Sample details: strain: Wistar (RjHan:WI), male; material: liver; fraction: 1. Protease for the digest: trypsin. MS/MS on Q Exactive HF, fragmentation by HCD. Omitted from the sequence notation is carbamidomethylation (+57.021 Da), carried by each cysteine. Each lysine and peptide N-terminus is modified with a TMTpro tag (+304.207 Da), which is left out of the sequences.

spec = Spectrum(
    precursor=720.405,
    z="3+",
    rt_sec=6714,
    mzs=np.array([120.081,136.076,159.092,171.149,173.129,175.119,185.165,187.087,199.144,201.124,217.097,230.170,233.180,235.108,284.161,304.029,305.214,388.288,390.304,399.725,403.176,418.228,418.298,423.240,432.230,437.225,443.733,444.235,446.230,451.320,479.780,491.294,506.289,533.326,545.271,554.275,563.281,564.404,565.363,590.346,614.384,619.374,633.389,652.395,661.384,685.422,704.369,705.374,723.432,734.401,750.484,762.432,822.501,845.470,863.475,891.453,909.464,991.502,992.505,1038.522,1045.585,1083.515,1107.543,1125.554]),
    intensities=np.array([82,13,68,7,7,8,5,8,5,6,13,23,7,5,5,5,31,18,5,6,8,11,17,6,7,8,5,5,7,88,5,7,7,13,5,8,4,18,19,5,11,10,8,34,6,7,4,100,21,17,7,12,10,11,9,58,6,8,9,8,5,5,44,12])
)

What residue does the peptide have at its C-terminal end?
Lysine, i.e. K.

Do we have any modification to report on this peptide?
Yes, as follows: deamidation on N2.

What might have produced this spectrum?
- LN[Deamidated]GDWFSIVVASNK, 99%

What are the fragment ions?
451.320 is y(1); 565.363 is y(2); 652.395 is y(3); 723.432 is y(4); 822.501 is y(5); 418.298 is b(1); 533.326 is b(2); 590.346 is b(3); 705.374 is b(4); 891.453 is b(5); 1038.522 is b(6); 1125.554 is b(7); 1107.543 is b(7)-18; 390.304 is a(1); 171.149 is VV-28 internal; 173.129 is SI-28 internal; 199.144 is VV internal; 201.124 is SI internal; 217.097 is FS-18 internal; 235.108 is FS internal; 120.081 is imm. F; 159.092 is imm. W; 305.214 is intact tag

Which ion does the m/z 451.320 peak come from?
m/z 451.320 = y(1); the last residue (K), charge 1+.

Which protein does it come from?
Major urinary protein (P02761), residues 34 to 47; the same sequence is also encoded elsewhere (other genes: 8).

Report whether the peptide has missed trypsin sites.
None.

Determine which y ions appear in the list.
y1, y2, y3, y4 and y5.